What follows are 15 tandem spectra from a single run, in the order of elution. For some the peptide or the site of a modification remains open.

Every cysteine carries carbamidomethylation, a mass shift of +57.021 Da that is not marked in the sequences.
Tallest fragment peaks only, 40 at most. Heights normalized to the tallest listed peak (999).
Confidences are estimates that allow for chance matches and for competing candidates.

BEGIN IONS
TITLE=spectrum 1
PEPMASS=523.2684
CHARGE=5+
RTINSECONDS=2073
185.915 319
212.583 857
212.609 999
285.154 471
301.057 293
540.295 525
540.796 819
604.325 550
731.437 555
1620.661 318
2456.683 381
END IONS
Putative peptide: GGK(ac)MPGGPKPGGGPGMGAPGGHPKPPHR
Chance of being right: 0.55
Labelled peaks: 285.154 = b3, 540.295 = y10^2, 604.325 = y12^2, 731.437 = y6

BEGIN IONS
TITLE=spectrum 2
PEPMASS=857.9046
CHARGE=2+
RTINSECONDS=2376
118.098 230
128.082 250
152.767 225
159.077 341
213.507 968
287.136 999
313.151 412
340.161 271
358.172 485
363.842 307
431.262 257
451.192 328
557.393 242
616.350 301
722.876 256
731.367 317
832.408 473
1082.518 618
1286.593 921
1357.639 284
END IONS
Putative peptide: TGQAAGFSYTDANK(ac)NK
Chance of being right: 0.95
Labelled peaks: 159.077 = b2, 287.136 = b3, 340.161 = b4-H2O, 358.172 = b4, 431.262 = y3, 616.350 = y5, 731.367 = y6, 832.408 = y7, 1082.518 = y9, 1286.593 = y11, 1357.639 = y12

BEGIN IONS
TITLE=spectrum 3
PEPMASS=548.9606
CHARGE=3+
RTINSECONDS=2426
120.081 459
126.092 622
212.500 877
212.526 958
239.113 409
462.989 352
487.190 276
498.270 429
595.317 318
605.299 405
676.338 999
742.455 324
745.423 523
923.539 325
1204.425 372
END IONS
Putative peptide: AAQNISK(ac)TIATSQNR
Chance of being right: 0.60
Labelled peaks: 126.092 = imm K(ac)-NH3, 498.270 = b5, 605.299 = y5, 676.338 = y6

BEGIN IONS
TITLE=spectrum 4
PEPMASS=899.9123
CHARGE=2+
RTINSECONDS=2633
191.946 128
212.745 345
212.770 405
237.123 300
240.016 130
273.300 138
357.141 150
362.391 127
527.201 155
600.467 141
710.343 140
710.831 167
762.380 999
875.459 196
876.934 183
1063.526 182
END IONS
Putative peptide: TYDPSGDSTLPTCSK(ac)K
Chance of being right: 0.70
Other contenders: TYDPSGDSTLPTCSKK(ac) (prob. 0.20)
Labelled peaks (top candidate): 237.123 = a2, 357.141 = int DPSG, 710.343 = y13^2, 762.380 = y6, 875.459 = y7, 1063.526 = y9

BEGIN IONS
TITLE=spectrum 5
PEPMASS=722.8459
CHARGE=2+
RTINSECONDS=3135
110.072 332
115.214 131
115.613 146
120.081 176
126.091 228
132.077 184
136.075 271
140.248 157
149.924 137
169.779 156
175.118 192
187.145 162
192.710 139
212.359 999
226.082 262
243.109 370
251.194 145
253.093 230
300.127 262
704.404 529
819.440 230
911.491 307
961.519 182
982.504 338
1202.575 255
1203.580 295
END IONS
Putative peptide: NQGYYDYVK(ac)PR
Chance of being right: 0.99
Labelled peaks: 126.091 = imm K(ac)-NH3, 136.075 = imm Y, 175.118 = y1, 226.082 = b2-NH3, 243.109 = b2, 300.127 = b3, 704.404 = y5, 819.440 = y6, 982.504 = y7, 1202.575 = y9, 1203.580 = y9+i

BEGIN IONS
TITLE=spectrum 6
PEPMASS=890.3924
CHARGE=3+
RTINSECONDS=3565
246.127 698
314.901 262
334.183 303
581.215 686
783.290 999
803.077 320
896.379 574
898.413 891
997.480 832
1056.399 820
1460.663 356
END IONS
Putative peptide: CIGKPGGSLDNSEQK(ac)CIAMCMDR
Chance of being right: 0.50
Other contenders: CIGK(ac)PGGSLDNSEQKCIAMCMDR (prob. 0.10)
Labelled peaks (top candidate): 246.127 = a2, 581.215 = y4, 783.290 = y6, 896.379 = y7, 1056.399 = y8

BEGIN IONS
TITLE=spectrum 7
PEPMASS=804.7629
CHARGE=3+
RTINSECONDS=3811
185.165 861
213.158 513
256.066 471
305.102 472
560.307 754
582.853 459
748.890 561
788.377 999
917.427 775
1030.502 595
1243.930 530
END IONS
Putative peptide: LVAVSK(ac)TKPADMVIEAYGHGQR
Chance of being right: 0.35
Other contenders: LVAVSKTK(ac)PADMVIEAYGHGQR (prob. 0.20)
Labelled peaks (top candidate): 185.165 = a2, 213.158 = b2, 788.377 = y7, 917.427 = y8, 1030.502 = y9

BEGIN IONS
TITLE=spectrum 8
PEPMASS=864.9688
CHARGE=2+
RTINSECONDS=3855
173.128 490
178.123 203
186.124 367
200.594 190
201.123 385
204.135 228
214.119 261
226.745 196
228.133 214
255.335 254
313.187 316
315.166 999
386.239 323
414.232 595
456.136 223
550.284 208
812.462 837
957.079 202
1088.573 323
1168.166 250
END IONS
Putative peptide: TVNVVQFEPNK(ac)GAVGK
Chance of being right: 0.85
Labelled peaks: 173.128 = a2, 186.124 = y2-H2O, 201.123 = b2, 204.135 = y2, 214.119 = int VN, 228.133 = int VQ, 313.187 = int VNV, 315.166 = b3, 386.239 = a4, 414.232 = b4, 812.462 = y8, 1088.573 = y10

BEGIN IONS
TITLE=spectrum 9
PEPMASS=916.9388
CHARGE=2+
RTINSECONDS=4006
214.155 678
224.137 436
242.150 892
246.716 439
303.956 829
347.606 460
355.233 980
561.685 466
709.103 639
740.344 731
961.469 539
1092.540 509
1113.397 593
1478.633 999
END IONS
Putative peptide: QLLPCEMACNEK(ac)LGK
Chance of being right: 0.45
Other contenders: QLLPCEMACNEKLGK(ac) (prob. 0.15)
Labelled peaks (top candidate): 214.155 = a2, 224.137 = b2-H2O, 242.150 = b2, 355.233 = b3, 961.469 = y8, 1478.633 = y12

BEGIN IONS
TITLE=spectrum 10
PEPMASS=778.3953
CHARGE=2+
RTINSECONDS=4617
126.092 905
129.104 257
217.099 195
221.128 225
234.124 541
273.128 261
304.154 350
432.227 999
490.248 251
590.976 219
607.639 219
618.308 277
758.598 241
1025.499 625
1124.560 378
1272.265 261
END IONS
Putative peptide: NFK(ac)VMIYQDEVK
Chance of being right: 0.90
Labelled peaks: 126.092 = imm K(ac)-NH3, 129.104 = y1-H2O, 234.124 = a2, 432.227 = b3, 490.248 = y4, 618.308 = y5, 1025.499 = y8, 1124.560 = y9

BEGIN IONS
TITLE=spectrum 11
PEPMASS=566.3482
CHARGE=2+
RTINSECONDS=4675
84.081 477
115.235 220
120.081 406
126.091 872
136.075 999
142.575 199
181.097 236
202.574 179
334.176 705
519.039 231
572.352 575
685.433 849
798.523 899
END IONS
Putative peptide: YK(ac)LLGGLAVR
Chance of being right: 0.90
Labelled peaks: 126.091 = imm K(ac)-NH3, 136.075 = imm Y, 334.176 = b2, 572.352 = y6, 685.433 = y7, 798.523 = y8

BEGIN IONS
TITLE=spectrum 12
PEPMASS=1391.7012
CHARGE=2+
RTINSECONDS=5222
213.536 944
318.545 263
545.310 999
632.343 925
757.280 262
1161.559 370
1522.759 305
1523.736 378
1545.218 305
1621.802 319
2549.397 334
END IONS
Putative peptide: IAVAAQNCYK(ac)VTNGAFTGEISPGMIK
Chance of being right: 0.60
Labelled peaks: 545.310 = y5, 632.343 = y6, 1161.559 = b10, 1522.759 = y15, 1621.802 = y16

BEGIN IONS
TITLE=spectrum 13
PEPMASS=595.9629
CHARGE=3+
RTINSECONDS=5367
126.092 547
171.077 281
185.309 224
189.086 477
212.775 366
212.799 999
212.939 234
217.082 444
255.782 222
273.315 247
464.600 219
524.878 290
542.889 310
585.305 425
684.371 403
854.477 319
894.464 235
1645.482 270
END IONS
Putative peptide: SEIDMNEIK(ac)VFYQK
Chance of being right: 0.90
Labelled peaks: 126.092 = imm K(ac)-NH3, 189.086 = a2, 217.082 = b2, 585.305 = y4, 684.371 = y5, 854.477 = y6

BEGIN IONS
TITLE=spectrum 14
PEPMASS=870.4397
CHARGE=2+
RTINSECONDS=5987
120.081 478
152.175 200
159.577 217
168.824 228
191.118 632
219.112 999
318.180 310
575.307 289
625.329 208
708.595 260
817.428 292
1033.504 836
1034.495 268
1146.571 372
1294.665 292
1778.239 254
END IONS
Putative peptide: AFVEFLTDEIK(ac)EEK
Chance of being right: 0.80
Other contenders: AFVEFLTDEIKEEK(ac) (prob. 0.10)
Labelled peaks (top candidate): 120.081 = imm F, 191.118 = a2, 219.112 = b2, 318.180 = b3, 575.307 = y4, 817.428 = y6, 1033.504 = y8

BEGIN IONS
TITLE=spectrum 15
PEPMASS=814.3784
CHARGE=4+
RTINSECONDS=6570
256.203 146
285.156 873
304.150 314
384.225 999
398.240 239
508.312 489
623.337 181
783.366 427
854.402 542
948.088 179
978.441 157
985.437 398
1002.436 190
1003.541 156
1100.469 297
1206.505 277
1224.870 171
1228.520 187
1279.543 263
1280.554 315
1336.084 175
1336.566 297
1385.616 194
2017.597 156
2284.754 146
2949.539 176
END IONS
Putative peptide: TVVNK(ac)LFEFMHETHDGVQDMACDTFIK
Chance of being right: 0.85
Labelled peaks: 285.156 = int GVQ, 384.225 = int VNK(ac), 398.240 = int NK(ac)L, 508.312 = y4, 623.337 = y5, 783.366 = y6, 854.402 = y7, 985.437 = y8, 1002.436 = y17^2, 1100.469 = y9, 1228.520 = y10, 1279.543 = y21^2, 1336.084 = y22^2

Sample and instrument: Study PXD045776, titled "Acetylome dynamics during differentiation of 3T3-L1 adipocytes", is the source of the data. Taxonomy: Mus musculus. Recorded for this sample: strain: 3T3-L1; material: differentiating adipocyte cells; extract: acetyl-lysine peptide immunoaffinity enrichment. Digest: trypsin. Source instrument: Q Exactive HF.